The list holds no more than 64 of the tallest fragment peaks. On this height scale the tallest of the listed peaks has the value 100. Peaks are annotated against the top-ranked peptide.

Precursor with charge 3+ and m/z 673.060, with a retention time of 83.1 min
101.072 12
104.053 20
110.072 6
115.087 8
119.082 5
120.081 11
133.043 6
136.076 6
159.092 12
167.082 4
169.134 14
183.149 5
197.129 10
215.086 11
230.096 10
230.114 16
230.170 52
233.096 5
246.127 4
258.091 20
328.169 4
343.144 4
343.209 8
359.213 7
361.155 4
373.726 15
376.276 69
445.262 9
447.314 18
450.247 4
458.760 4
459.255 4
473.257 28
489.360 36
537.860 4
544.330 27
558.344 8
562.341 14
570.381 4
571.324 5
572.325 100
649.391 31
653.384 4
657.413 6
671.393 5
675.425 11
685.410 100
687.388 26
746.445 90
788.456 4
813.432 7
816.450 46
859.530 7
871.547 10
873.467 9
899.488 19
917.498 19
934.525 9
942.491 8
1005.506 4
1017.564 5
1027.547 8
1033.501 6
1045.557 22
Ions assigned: 376.276 [y1] | 489.360 [y2] | 649.391 [y3] | 746.445 [y4] | 373.726 [y4++] | 859.530 [y5] | 359.213 [b1] | 473.257 [b2] | 572.325 [b3] | 685.410 [b4] | 816.450 [b5] | 917.498 [b6] | 1045.557 [b7] | 899.488 [b6-H2O] | 1027.547 [b7-H2O] | 445.262 [a2] | 544.330 [a3] | 657.413 [a4] | 788.456 [a5] | 1017.564 [a7] | 215.086 [int(MT-H2O)] | 230.096 [int(PC[+57.0215]-CO)] | 230.114 [int(TQ)] | 233.096 [int(MT)] | 258.091 [int(PC[+57.0215])] | 343.144 [int(MTQ-H2O)] | 361.155 [int(MTQ)] | 101.072 [imm. Q] | 104.053 [imm. M] | 133.043 [imm. C(cam)] | 230.170 [intact tag]
Proposed sequence: [+229.1629]-ENVIMTQILPC[+57.0215]IK[+229.1629]
Estimated probability: 0.99
Runners-up: nothing close
Modified residues: a TMT 6/10/11-plex tag on the N-terminus, carbamidomethylation on C11 and a TMT 6/10/11-plex tag on K13
Chemical formula: C84[13C]8H159N19[15N]2O24S2
Calculated mass: 2016.1517 Da
Share of listed intensity explained: 76%
Bonds covered: 12 of 12
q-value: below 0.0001
Protein: Serine/threonine-protein phosphatase 2A 65 kDa regulatory subunit A alpha isoform (Ppp2r1a, Q76MZ3)
Position in protein: 319-331
Taxon: Mus musculus
Precursor neutral mass: 2016.158 Da

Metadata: The biological source of the sample is Mus musculus. Recorded for this sample: material: skeletal muscle. Digestion protease: trypsin. MS used: Q Exactive HF.